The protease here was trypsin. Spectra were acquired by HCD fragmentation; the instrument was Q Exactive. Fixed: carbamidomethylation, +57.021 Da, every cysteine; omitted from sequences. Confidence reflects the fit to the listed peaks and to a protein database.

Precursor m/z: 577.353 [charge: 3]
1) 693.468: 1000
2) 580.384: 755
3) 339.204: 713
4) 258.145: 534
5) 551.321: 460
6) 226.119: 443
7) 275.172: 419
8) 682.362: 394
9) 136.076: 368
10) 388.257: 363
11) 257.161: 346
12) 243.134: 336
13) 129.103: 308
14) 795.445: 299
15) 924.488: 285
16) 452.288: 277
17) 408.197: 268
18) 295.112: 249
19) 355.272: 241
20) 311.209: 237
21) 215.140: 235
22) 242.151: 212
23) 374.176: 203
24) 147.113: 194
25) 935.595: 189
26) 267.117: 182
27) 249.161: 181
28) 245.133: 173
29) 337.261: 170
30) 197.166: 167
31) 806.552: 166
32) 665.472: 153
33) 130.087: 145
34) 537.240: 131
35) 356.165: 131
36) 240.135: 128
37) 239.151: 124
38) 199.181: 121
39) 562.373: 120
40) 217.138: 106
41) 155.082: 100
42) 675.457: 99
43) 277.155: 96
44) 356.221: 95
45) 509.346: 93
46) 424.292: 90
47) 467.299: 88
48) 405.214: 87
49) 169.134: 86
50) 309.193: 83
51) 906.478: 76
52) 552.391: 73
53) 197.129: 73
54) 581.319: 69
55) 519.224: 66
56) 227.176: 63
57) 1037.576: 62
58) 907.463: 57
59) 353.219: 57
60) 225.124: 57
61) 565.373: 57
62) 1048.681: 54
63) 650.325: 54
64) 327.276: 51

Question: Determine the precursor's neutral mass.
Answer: 1729.037 Da, where the mass equals 3 times (m/z − 1.00728).

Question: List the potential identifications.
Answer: KLLPGALIELMYIQK 0.99

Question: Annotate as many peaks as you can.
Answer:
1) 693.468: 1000 [b7]
2) 580.384: 755 [b6]
3) 339.204: 713 [int LPGA]
4) 258.145: 534 [y2-NH3]
5) 551.321: 460 [y4]
6) 226.119: 443 [int PGA]
7) 275.172: 419 [y2]
8) 682.362: 394 [y5]
9) 136.076: 368 [immonium Y]
10) 388.257: 363 [y3]
11) 257.161: 346 [y2-H2O]
12) 243.134: 336 [int IE]
13) 129.103: 308 [y1-H2O]
14) 795.445: 299 [y6]
15) 924.488: 285 [y7]
16) 452.288: 277 [int PGALI]
17) 408.197: 268 [int LMY]
18) 295.112: 249 [int MY]
19) 355.272: 241 [b3]
20) 311.209: 237 [n/a]
21) 215.140: 235 [int IE-CO]
22) 242.151: 212 [int IQ]
23) 374.176: 203 [int ELM]
24) 147.113: 194 [y1]
25) 935.595: 189 [b9]
26) 267.117: 182 [int MY-CO]
27) 249.161: 181 [int YI-CO]
28) 245.133: 173 [int LM]
29) 337.261: 170 [b3-H2O]
30) 197.166: 167 [n/a]
31) 806.552: 166 [b8]
32) 665.472: 153 [a7]
33) 130.087: 145 [y1-NH3]
34) 537.240: 131 [int ELMY]
35) 356.165: 131 [int ELM-H2O]
36) 240.135: 128 [n/a]
37) 239.151: 124 [n/a]
38) 199.181: 121 [int LL-CO]
39) 562.373: 120 [b6-H2O]
40) 217.138: 106 [int LM-CO]
41) 155.082: 100 [int PG]
42) 675.457: 99 [b7-H2O]
43) 277.155: 96 [int YI]
44) 356.221: 95 [int LIE]
45) 509.346: 93 [b5]
46) 424.292: 90 [n/a]
47) 467.299: 88 [n/a]
48) 405.214: 87 [int YIQ]
49) 169.134: 86 [b3-H2O++]
50) 309.193: 83 [n/a]
51) 906.478: 76 [y7-H2O]
52) 552.391: 73 [a6]
53) 197.129: 73 [n/a]
54) 581.319: 69 [n/a]
55) 519.224: 66 [n/a]
56) 227.176: 63 [int LL]
57) 1037.576: 62 [y8]
58) 907.463: 57 [y7-NH3]
59) 353.219: 57 [n/a]
60) 225.124: 57 [int IE-H2O]
61) 565.373: 57 [n/a]
62) 1048.681: 54 [b10]
63) 650.325: 54 [n/a]
64) 327.276: 51 [a3]

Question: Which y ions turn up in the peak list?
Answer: y1, y2, y3, y4, y5, y6, y7 and y8.

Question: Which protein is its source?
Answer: Putative outer membrane protein (OMP) (KSMBR1_1628, Q1PZX1, Kuenenia stuttgartiensis), residues 312 to 326; the same sequence is also encoded elsewhere (other genes: 1).

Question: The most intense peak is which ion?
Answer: The peak at m/z 693.468 is the ion b7, which here means the first 7 residues (KLLPGAL), charge 1+.